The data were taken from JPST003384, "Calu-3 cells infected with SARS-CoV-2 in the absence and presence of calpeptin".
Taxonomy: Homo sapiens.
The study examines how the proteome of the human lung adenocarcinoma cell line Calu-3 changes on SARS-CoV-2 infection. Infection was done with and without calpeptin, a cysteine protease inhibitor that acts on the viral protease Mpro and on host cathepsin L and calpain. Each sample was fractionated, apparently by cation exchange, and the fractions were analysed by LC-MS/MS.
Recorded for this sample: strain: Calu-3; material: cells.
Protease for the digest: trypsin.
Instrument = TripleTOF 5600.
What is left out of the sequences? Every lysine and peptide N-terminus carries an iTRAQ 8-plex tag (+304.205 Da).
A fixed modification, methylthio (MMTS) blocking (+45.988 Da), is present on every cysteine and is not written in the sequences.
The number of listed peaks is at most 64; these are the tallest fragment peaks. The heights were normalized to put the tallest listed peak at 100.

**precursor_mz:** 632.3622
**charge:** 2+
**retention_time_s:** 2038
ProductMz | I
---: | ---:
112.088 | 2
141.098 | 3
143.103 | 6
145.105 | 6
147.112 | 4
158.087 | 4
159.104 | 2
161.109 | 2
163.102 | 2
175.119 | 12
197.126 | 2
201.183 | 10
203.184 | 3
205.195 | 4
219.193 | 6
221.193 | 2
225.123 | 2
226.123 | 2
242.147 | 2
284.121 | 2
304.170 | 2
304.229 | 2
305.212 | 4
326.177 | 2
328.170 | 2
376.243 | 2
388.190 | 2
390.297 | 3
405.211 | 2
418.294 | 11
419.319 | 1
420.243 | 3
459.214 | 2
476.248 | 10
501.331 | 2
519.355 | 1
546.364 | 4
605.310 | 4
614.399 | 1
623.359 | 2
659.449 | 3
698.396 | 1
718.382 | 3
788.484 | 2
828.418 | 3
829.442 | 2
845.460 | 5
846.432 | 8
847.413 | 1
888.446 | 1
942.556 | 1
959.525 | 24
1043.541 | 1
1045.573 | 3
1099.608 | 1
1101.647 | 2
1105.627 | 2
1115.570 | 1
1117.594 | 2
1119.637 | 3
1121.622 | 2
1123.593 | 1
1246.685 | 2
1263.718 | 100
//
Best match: LQLEATER
Est. probability: 99%
Mods: only the fixed ones
Formula: C47[13C]7H94N15[15N]O18
Calculated monoisotopic mass: 1262.7137 Da
Mass error: -3.1 ppm
Explained intensity: 55%
Bonds covered: 6 of 7
Assigned peaks: 112.09 = imm. R-NH3 | 175.12 = y1 | 305.21 = cleaved tag | 388.19 = y3-NH3 | 390.30 = a1 | 405.21 = y3 | 418.29 = b1 | 459.21 = y4-NH3 | 476.25 = y4 | 546.36 = b2 | 623.36 = precursor-H2O++ | 659.45 = b3 | 718.38 = y6 | 788.48 = b4 | 828.42 = y7-H2O | 846.43 = y7 | 942.56 = b6-H2O | 1263.72 = precursor